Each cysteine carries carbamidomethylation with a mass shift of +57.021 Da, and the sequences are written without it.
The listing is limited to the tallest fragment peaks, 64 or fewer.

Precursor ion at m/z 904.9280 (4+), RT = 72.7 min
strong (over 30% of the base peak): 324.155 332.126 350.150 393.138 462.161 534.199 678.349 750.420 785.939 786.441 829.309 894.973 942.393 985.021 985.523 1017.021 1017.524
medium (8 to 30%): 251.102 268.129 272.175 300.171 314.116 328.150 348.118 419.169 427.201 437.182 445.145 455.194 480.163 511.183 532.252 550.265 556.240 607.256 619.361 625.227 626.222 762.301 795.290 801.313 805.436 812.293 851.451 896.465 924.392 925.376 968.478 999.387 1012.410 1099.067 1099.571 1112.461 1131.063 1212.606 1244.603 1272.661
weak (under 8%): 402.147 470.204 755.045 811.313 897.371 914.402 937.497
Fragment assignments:
619.36  y5
750.42  y13++
785.94  y14++ +A
851.45  y15++ +M
894.97  y16++ +S
968.48  y17++ +M[Oxidation]
1017.02  y18++ +P
678.35  y18+++
1131.06  y20++ +PM
393.14  b3 +NDY
480.16  b4 +S
829.31  b6 +YW
942.39  b7 +L
1272.66  y11-NH3
985.02  y18-CH4SO++
1099.07  y20-CH4SO++
462.16  b4-H2O
625.23  b5-H2O
811.31  b6-H2O
812.29  b6-NH3
924.39  b7-H2O
925.38  b7-NH3
1012.41  b8-NH3
1112.46  b9-H2O
801.31  a6
914.40  a7
251.10  int. YS
272.18  int. WL-CO
300.17  int. WL
314.12  int. PM[Oxidation]S-H2O
324.16  int. PEP
328.15  int. TPE
332.13  int. PM[Oxidation]S
350.15  int. YW
419.17  int. SYW-H2O
437.18  int. SYW
455.19  int. PEPM
550.27  int. SYWL
786.44  y14++ isotope
985.52  y18-CH4SO++ isotope
1017.52  y18++ isotope
1099.57  y20-CH4SO++ isotope
Best hit: NDYSYWLSTPEPMPM[Oxidation]SMAPITGENIRPFISR
Assignment confidence: fairly confident, 90%
Formula: C161H242N40O49S3
Theoretical neutral mass: 3615.6836 Da
Error: -0.2 ppm
Bond coverage: 12 of 30
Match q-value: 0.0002
Protein's organism: Homo sapiens
Measured neutral mass: 3615.683 Da

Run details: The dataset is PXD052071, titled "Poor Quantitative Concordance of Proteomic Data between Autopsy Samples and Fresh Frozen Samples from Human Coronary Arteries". In terms of species, the sample is from Homo sapiens. Conditions of this sample: material: left anterior descending coronary artery, distal segment. Proteolysis was carried out with trypsin. Spectra were acquired by HCD fragmentation; the instrument was Q Exactive HF.